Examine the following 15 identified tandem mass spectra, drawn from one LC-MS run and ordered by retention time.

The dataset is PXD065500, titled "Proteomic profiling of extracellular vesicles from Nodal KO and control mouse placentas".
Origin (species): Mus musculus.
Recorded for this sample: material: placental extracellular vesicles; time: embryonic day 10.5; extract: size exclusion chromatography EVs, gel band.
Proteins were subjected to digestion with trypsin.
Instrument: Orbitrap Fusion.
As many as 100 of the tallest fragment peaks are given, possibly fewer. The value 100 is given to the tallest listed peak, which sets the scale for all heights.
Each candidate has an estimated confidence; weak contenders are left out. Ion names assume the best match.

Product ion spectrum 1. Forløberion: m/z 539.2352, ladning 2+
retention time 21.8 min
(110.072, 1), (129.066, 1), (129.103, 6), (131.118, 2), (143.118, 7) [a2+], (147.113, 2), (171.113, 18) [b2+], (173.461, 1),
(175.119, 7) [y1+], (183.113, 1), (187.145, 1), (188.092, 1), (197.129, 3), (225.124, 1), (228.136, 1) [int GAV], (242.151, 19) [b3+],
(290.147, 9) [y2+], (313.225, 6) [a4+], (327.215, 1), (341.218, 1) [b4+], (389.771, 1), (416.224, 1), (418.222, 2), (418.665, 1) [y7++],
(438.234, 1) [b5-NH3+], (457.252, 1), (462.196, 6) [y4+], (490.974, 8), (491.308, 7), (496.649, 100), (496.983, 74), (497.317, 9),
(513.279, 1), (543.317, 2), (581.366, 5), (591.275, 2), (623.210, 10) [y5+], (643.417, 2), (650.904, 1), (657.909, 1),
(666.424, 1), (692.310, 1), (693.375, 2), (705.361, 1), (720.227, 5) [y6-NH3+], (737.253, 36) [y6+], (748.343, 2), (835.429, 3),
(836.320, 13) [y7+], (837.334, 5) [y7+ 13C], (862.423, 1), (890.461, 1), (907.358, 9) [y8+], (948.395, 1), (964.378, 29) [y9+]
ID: IGAVNC[+58.0055]GDDR
Assignment confidence: very likely, 90%
Lower-ranked matches: none

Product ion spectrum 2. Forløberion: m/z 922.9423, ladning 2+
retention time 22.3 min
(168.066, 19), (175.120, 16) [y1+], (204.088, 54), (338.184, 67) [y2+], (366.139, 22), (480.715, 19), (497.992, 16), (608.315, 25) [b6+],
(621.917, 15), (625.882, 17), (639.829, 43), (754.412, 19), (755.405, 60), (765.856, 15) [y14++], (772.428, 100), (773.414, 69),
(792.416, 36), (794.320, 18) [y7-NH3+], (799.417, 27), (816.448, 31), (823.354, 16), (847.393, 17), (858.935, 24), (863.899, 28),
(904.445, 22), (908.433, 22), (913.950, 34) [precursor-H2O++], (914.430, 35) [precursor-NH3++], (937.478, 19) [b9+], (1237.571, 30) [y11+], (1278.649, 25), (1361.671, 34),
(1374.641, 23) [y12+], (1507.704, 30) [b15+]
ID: KADGVHTVEPTEAGDYR
Assignment confidence: very likely, 90%
Lower-ranked matches: none

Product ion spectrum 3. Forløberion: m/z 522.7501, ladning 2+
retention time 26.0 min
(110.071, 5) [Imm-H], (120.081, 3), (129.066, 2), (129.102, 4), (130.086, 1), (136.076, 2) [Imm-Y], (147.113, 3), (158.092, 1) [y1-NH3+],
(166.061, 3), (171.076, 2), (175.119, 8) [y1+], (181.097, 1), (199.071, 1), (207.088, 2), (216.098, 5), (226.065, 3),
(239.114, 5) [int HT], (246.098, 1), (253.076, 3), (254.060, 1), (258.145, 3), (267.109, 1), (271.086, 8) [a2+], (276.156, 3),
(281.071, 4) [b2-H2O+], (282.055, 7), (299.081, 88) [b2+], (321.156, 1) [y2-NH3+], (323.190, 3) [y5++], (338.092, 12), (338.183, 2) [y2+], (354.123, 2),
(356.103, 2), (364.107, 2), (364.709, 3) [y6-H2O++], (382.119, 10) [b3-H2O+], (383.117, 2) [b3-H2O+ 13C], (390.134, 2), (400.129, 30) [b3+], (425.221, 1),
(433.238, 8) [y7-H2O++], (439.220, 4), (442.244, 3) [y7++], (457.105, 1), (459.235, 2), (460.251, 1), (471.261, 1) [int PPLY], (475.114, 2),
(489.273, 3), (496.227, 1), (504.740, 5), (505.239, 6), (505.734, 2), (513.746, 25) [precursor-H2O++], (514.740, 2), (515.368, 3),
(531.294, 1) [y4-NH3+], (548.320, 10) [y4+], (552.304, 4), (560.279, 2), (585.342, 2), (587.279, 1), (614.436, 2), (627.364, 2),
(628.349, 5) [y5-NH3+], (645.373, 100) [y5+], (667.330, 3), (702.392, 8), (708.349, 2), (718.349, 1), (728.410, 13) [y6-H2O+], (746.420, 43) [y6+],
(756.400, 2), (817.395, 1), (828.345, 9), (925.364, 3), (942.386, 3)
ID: C[+58.0055]HTPPLYR
Assignment confidence: very likely, 90%
Lower-ranked matches: none

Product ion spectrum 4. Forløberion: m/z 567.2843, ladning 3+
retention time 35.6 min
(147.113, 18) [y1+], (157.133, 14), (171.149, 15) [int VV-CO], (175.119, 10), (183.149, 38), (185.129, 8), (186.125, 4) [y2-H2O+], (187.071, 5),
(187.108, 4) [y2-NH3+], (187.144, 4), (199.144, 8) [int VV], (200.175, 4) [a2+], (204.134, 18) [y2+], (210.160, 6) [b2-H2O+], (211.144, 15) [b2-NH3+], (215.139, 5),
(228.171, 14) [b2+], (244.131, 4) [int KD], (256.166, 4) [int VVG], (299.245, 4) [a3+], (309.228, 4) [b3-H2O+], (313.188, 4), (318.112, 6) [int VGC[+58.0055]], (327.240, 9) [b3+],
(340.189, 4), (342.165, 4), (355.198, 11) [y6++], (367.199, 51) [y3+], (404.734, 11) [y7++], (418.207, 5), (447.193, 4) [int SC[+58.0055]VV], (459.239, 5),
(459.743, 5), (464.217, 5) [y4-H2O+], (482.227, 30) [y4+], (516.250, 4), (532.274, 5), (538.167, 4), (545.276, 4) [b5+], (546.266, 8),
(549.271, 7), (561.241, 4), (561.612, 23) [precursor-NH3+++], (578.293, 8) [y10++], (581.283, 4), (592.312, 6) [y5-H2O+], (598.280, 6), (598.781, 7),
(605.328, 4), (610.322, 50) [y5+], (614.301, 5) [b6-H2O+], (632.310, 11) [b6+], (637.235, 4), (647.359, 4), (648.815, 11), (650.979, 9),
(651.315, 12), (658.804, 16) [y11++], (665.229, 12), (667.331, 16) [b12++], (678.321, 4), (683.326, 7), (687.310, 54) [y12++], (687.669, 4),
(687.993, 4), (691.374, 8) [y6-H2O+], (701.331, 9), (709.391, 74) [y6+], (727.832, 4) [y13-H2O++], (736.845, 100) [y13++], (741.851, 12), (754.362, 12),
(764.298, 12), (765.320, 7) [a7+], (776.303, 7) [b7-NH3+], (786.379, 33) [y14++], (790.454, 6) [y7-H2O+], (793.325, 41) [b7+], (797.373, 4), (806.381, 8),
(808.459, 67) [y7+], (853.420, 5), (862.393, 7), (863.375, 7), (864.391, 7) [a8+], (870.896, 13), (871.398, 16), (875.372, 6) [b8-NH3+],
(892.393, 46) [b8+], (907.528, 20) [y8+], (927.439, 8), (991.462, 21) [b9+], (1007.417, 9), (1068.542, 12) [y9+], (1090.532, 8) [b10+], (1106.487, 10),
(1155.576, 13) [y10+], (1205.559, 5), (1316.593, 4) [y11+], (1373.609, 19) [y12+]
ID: KVVGC[+58.0055]SC[+58.0055]VVVKDYGK
Assignment confidence: very likely, 90%
Lower-ranked matches: none
Likely co-fragmented peptide: ALQPLEEGEGEEKVAHQAGDR, charge 4, m/z 566.53; its peaks: 175.119 y1+, 185.129 b2+, 313.188 b3+, 418.207 y4+, 546.266 y5+, 683.326 y6+, 754.362 y7+, 853.420 y8+

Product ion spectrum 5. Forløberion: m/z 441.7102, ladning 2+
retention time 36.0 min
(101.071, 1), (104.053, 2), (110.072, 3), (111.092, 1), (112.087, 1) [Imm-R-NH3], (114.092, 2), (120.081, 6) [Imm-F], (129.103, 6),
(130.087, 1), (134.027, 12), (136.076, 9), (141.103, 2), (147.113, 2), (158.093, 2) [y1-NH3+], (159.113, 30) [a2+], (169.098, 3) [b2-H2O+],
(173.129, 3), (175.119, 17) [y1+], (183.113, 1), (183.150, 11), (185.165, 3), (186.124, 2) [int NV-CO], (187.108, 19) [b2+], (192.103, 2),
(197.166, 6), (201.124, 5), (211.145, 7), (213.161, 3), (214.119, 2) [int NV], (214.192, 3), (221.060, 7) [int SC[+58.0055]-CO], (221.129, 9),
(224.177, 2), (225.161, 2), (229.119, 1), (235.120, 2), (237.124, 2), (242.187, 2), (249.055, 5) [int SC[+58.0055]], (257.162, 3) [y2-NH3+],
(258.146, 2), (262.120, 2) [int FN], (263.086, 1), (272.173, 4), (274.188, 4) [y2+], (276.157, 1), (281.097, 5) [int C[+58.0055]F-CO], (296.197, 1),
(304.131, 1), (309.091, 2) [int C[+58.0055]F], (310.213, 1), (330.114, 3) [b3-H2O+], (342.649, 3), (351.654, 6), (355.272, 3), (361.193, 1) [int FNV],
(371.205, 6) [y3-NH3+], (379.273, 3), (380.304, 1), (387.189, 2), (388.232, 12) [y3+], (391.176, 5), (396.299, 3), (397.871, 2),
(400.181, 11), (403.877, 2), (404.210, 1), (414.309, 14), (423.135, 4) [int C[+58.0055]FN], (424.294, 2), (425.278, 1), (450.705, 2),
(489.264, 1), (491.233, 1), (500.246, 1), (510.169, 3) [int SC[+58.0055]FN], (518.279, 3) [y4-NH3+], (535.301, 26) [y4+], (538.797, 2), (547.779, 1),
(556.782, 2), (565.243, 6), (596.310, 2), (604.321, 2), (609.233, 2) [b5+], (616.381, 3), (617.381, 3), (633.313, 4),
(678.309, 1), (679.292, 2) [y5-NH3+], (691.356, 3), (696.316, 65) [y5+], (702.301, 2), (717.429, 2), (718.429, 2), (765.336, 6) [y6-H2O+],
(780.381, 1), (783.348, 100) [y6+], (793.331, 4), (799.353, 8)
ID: VSC[+58.0055]FNVR
Assignment confidence: very likely, 90%
Lower-ranked matches: none

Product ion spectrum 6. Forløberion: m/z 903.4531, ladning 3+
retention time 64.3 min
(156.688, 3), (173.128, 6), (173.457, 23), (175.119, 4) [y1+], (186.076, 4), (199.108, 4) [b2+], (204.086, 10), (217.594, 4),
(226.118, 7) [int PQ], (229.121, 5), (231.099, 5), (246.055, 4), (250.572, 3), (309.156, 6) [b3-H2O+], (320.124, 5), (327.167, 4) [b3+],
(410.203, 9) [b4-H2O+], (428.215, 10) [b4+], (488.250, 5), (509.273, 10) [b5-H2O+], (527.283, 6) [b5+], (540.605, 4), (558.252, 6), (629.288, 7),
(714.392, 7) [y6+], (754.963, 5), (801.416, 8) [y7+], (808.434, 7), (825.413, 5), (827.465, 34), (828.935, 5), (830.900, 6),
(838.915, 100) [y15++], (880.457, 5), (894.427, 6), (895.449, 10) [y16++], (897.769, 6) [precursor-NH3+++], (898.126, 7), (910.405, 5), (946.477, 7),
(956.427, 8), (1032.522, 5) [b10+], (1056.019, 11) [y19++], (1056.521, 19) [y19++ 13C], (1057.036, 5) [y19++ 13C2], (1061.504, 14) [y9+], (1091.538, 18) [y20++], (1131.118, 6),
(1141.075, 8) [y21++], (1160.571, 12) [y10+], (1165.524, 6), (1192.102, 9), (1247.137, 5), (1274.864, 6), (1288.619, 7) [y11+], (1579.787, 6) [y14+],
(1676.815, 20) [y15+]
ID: TPQTVAGYTIPPGHQVC[+58.0055]VSPTVNQR
Assignment confidence: very likely, 90%
Lower-ranked matches: none

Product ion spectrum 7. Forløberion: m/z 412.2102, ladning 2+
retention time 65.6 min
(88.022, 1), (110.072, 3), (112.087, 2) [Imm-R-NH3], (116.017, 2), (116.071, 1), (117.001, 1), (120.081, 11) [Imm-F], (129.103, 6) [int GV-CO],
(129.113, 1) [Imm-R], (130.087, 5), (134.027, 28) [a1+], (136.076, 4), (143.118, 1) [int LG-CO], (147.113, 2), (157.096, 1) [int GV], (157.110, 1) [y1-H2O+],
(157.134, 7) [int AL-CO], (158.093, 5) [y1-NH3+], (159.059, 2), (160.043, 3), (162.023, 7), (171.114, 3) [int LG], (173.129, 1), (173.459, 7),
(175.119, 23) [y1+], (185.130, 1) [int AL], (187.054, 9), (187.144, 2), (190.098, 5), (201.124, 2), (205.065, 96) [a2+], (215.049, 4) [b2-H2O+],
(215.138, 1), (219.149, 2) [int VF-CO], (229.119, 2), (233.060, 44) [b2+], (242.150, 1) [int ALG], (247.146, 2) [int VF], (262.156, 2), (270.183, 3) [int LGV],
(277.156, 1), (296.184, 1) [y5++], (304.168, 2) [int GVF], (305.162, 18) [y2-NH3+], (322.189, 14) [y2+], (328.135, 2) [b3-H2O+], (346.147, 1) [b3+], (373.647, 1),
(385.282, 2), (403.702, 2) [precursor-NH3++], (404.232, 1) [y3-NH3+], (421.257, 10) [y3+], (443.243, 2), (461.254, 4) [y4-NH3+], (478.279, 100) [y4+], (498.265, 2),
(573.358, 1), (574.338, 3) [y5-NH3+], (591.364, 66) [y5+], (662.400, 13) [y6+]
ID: C[+58.0055]ALGVFR
Assignment confidence: very likely, 90%
Lower-ranked matches: none

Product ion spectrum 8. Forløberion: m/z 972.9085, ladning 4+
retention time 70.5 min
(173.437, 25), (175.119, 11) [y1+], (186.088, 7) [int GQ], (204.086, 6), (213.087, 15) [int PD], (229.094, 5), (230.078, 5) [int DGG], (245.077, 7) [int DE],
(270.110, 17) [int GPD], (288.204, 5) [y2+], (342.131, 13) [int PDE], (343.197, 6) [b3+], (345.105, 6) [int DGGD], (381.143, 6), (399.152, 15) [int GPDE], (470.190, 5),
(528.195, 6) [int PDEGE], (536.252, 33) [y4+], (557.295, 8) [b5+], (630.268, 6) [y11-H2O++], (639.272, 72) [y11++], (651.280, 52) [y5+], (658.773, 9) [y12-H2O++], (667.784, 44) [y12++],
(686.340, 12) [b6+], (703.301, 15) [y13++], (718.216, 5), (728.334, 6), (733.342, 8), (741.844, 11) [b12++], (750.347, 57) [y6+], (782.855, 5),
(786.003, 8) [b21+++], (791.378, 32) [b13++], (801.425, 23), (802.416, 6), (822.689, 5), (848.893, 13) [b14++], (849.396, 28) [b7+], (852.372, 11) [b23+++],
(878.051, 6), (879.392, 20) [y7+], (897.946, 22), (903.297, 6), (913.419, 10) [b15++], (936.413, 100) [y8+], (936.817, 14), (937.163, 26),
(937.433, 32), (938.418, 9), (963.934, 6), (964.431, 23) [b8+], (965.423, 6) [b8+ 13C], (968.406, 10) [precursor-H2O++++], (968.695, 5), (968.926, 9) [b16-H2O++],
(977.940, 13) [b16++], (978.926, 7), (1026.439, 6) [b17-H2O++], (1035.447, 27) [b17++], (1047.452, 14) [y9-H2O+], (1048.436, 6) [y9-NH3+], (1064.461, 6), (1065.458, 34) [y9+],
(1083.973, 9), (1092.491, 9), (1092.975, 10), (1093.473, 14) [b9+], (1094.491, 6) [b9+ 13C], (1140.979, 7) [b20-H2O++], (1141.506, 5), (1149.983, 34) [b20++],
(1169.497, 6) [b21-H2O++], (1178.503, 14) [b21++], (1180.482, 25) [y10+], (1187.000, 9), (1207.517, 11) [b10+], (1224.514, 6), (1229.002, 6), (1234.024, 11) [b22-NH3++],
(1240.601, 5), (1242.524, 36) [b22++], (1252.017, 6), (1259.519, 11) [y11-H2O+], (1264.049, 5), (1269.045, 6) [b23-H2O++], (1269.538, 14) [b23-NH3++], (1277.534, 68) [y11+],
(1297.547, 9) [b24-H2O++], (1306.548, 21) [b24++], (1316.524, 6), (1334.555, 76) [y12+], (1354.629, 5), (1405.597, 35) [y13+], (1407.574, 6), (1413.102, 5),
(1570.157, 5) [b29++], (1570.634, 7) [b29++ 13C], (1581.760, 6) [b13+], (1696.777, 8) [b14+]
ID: KVDVDEYDENKFVDEEDGGDGQAGPDEGEVDSC[+58.0055]LR
Assignment confidence: very likely, 90%
Lower-ranked matches: none

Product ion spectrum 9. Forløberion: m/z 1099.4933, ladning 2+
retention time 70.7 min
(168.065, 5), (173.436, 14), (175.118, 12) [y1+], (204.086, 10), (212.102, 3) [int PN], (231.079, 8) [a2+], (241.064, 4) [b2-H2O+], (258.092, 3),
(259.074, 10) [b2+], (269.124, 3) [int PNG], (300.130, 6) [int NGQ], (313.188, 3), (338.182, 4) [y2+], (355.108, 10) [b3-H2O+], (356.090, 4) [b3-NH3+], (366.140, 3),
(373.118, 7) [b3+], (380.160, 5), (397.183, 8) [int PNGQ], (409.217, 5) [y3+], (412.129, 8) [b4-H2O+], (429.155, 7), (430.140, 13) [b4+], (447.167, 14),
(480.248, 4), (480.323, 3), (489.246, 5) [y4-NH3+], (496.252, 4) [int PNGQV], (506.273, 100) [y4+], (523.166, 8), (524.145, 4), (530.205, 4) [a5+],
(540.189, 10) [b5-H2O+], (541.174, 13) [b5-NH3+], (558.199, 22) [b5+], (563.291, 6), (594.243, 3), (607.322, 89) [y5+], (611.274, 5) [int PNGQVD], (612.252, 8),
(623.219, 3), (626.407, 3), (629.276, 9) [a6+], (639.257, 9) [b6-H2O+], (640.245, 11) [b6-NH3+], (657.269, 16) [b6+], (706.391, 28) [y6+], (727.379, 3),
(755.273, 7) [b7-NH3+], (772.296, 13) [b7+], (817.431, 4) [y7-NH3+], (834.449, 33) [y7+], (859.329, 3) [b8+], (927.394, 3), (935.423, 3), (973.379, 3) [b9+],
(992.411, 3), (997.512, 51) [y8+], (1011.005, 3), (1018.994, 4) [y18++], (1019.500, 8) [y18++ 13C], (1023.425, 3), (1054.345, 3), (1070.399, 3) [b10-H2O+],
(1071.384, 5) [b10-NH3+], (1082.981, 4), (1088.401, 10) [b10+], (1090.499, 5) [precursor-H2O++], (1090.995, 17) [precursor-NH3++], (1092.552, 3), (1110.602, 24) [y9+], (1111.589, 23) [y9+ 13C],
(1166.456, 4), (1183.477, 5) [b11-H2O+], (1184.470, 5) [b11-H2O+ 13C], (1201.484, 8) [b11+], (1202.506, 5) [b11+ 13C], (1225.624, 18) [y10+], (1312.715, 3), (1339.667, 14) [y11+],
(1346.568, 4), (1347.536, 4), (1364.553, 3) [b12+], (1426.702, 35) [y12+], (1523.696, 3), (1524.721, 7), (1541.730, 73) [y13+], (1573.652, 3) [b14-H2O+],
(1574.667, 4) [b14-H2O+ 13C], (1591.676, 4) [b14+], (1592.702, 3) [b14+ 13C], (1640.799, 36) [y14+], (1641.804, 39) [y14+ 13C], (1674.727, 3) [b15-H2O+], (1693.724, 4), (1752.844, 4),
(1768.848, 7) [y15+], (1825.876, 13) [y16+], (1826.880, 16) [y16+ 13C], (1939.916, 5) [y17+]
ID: C[+58.0055]PNGQVDSNDIYQVTPAYR
Assignment confidence: very likely, 90%
Lower-ranked matches: none

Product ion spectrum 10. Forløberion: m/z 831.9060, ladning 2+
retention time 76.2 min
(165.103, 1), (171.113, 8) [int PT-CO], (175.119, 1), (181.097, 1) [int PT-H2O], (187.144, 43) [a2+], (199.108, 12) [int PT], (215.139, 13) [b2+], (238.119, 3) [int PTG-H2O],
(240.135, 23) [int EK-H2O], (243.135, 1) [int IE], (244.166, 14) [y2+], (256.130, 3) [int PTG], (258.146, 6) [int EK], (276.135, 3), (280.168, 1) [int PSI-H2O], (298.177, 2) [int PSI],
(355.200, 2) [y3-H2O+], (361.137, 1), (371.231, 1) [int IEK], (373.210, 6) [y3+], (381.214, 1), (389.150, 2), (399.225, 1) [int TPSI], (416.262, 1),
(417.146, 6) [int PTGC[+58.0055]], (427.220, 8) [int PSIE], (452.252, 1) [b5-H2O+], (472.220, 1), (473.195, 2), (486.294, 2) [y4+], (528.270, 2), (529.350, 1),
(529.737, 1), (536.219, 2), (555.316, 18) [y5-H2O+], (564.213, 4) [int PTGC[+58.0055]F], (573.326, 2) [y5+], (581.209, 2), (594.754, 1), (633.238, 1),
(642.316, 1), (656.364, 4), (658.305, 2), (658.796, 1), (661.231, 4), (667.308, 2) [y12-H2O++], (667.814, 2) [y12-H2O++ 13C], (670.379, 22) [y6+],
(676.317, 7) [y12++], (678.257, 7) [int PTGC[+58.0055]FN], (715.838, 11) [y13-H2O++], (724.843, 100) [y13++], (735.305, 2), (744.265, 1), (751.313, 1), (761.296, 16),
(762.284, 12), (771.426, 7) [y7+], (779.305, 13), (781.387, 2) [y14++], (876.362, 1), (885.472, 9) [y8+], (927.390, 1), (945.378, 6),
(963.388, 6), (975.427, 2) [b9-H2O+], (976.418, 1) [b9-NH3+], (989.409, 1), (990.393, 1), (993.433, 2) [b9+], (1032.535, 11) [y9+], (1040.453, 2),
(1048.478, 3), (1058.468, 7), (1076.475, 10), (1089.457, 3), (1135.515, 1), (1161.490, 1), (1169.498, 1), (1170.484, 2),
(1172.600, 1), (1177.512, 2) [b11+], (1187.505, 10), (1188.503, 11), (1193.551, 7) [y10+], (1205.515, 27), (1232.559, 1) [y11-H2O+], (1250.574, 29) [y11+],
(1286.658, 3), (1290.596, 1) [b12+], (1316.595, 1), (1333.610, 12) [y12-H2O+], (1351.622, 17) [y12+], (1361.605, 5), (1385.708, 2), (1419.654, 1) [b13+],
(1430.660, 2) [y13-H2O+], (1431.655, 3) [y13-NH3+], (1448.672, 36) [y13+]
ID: TLPTGC[+58.0055]FNTPSIEKP
Assignment confidence: very likely, 90%
Lower-ranked matches: none

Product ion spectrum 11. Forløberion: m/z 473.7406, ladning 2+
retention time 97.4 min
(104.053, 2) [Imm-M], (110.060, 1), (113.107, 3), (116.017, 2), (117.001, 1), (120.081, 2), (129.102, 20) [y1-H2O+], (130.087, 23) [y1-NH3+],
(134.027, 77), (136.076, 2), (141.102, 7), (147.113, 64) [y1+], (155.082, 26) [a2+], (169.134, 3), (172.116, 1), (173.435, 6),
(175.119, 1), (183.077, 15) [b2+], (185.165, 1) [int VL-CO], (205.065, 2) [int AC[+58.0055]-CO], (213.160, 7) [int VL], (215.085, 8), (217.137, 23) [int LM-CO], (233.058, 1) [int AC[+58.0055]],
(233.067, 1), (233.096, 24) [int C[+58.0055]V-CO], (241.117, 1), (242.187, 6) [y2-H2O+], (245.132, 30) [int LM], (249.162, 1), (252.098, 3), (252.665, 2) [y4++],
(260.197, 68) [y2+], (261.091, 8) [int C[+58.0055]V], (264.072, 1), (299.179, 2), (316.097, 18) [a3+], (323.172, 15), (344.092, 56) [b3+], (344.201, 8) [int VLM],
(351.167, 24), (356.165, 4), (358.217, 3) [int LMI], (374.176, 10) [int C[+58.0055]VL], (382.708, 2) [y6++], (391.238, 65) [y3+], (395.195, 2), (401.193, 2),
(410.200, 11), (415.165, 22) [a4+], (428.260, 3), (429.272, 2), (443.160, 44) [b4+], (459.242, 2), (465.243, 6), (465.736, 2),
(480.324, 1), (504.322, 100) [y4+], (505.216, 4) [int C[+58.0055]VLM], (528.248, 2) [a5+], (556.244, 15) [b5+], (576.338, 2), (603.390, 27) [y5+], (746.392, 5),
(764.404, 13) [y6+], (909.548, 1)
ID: [-17.0265]-QAC[+58.0055]VLMIK
Assignment confidence: very likely, 90%
Lower-ranked matches: none

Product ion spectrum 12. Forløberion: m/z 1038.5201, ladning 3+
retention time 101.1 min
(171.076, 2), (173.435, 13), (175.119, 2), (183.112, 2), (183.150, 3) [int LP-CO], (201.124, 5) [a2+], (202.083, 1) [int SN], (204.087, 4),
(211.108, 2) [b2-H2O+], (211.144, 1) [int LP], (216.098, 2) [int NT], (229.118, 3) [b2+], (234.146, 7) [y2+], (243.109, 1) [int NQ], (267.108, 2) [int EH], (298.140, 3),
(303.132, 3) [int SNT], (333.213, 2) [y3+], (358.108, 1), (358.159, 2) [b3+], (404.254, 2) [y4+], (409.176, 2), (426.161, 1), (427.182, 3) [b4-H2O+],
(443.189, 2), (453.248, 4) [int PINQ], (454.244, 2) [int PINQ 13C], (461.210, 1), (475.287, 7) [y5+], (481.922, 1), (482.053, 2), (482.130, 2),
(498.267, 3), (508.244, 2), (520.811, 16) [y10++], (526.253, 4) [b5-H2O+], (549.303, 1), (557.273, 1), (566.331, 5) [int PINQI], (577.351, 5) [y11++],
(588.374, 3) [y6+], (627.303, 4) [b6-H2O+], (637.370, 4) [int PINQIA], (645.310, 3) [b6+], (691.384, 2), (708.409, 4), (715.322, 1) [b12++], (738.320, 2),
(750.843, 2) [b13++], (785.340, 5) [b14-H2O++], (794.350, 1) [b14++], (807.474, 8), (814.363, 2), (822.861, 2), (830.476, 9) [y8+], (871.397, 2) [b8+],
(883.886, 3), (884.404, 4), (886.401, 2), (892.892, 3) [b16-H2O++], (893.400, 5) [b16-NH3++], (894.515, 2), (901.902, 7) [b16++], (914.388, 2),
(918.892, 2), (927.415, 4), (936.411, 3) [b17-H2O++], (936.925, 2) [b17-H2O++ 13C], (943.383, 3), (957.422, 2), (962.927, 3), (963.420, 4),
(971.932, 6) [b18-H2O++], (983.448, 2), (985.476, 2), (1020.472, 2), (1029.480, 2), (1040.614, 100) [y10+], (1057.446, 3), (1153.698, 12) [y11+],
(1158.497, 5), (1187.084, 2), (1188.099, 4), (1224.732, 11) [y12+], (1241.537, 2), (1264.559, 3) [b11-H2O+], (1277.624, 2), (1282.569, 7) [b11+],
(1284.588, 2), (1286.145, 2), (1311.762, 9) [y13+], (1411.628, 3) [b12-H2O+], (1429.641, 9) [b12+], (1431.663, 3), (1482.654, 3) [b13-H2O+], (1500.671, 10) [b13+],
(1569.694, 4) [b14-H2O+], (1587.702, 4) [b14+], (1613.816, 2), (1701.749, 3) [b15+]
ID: EVESVTPEHC[+58.0055]IFASNTSALPINQIAAVSK
Assignment confidence: very likely, 90%
Lower-ranked matches: none

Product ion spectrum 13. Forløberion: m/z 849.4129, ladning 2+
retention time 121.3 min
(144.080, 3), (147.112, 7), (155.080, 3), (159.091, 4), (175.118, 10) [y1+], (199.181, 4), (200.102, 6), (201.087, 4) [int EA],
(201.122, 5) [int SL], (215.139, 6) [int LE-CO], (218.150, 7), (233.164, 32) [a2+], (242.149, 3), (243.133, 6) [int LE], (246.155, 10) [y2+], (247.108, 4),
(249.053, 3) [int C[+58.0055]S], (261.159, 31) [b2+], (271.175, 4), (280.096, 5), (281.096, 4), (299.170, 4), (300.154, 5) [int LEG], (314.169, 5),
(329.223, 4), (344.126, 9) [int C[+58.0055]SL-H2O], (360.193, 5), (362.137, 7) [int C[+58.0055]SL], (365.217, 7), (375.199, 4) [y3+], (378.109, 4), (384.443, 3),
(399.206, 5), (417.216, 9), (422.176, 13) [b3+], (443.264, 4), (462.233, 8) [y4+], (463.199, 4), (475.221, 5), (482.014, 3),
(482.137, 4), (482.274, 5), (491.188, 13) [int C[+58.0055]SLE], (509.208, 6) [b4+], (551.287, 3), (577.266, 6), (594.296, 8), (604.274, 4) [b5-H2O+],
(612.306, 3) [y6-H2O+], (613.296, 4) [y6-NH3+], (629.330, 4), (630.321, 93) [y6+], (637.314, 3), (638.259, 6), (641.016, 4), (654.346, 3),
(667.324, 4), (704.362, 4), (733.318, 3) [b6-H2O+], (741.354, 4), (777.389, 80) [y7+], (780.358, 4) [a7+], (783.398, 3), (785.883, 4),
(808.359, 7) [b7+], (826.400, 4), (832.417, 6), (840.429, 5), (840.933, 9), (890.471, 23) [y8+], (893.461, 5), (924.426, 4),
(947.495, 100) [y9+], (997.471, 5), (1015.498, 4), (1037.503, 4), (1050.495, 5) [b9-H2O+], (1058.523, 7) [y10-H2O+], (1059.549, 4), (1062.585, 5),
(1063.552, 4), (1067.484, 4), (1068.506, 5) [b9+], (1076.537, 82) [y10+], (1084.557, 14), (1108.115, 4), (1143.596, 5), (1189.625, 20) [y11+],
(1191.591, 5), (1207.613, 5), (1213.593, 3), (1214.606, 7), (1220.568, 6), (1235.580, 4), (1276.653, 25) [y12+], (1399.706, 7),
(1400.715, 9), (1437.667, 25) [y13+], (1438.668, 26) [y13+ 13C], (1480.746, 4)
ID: LFC[+58.0055]SLEGLFPASEAR
Assignment confidence: very likely, 90%
Lower-ranked matches: none

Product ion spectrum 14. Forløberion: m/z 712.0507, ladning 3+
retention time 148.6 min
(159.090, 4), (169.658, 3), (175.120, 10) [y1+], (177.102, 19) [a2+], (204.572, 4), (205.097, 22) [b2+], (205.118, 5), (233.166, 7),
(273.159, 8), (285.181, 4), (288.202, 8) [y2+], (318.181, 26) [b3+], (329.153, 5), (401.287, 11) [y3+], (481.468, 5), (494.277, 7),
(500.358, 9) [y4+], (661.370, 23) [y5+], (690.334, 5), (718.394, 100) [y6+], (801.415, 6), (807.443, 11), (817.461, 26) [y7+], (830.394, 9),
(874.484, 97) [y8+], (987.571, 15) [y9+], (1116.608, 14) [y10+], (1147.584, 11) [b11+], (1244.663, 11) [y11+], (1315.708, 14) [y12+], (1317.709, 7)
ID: GFLFGPSLAQELGVGC[+58.0055]VLIR
Assignment confidence: very likely, 90%
Lower-ranked matches: none

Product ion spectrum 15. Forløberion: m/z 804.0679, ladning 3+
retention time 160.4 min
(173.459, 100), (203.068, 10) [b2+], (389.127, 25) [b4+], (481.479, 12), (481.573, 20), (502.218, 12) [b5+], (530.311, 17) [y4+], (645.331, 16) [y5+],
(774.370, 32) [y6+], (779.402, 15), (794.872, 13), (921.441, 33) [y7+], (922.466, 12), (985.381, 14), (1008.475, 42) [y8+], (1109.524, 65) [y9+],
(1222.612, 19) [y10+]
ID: SDADLVVFLNNLTSFEDQLNR
Assignment confidence: near certain, 99%
Lower-ranked matches: none